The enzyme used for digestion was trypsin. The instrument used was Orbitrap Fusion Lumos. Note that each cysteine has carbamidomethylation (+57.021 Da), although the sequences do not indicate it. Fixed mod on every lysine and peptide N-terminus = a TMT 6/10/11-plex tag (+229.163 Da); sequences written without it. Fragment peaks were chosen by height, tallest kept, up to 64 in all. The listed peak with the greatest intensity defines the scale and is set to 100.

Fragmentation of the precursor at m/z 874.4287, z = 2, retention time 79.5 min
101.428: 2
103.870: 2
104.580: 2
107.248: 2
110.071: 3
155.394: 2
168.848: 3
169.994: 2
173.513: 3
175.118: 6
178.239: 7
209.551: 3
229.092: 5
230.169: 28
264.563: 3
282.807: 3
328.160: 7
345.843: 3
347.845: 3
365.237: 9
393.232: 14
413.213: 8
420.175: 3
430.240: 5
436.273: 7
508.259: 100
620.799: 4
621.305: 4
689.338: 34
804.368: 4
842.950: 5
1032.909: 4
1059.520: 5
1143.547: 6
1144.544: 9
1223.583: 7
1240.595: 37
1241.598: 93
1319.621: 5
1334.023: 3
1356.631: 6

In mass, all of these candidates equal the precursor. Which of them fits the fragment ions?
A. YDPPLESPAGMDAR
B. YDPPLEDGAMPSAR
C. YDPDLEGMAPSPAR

B
b and y ion matches: 7 for A, 10 for B and 7 for C.

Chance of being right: 99%
Peak identities: y1 (175.118) | y4 (430.240) | y7 (689.338) | y8 (804.368) | y11 (1143.547) | y12 (1240.595) | y12++ (620.799) | b1 (393.232) | b2 (508.259) | b7 (1059.520) | y4-NH3 (413.213) | y12-NH3 (1223.583) | a1 (365.237) | cleaved tag (230.169) | y12++ M+1 (621.305)